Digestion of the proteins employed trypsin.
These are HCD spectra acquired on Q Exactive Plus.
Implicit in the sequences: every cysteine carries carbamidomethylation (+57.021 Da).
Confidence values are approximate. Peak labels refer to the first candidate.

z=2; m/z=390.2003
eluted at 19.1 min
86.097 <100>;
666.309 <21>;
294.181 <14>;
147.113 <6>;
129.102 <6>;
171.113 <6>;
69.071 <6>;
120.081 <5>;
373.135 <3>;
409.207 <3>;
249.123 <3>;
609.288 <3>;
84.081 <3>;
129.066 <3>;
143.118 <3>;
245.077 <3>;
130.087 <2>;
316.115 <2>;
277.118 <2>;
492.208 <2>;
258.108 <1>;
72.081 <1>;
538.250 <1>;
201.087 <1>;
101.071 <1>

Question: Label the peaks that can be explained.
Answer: [(147.113, "y1"), (294.181, "y2"), (409.207, "y3"), (538.250, "y4"), (609.288, "y5"), (666.309, "y6"), (171.113, "b2"), (129.102, "y1-H2O"), (130.087, "y1-NH3"), (143.118, "a2"), (101.071, "int(GA-CO)"), (129.066, "int(GA)"), (201.087, "int(AE)"), (245.077, "int(ED)"), (258.108, "int(GAE)"), (316.115, "int(AED)"), (373.135, "int(GAED)"), (84.081, "K-NH3 immonium"), (86.097, "L/I immonium"), (120.081, "F immonium")]

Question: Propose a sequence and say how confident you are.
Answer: IGAEDFK
Match confidence: firm

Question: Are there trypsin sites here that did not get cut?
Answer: No missed sites.

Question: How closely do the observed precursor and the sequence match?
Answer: Error in ppm: -0.1 (calculated m/z 390.2003).

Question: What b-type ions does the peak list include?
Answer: b2.